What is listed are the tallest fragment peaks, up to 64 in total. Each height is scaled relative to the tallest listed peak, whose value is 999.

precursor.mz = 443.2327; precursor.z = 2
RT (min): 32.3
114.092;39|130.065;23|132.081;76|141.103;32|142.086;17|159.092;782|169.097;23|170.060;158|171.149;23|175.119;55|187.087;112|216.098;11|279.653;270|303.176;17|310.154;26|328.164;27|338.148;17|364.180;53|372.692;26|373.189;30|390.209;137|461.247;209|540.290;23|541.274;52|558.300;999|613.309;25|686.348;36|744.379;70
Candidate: (ac)-VWPASQR (prob. 99%)
Molecular formula: C40H60N12O11
Calculated mass: 884.4505 Da
Error: +0.4 ppm
Species: Homo sapiens
Measured neutral mass: 884.451 Da
Peak labels:
175.119	y1
303.176	y2
390.209	y3
461.247	y4
558.300	y5
279.653	y5^2+
744.379	y6
372.692	y6^2+
142.086	b1
328.164	b2
540.290	y5-H2O
541.274	y5-NH3
364.180	y6-NH3^2+
310.154	b2-H2O
114.092	a1
141.103	int(PA-CO)
169.097	int(PA)
216.098	int(SQ)
159.092	Imm-W

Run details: Source species: Homo sapiens. Peptides were generated by digestion with trypsin. Fragment ions were generated by HCD.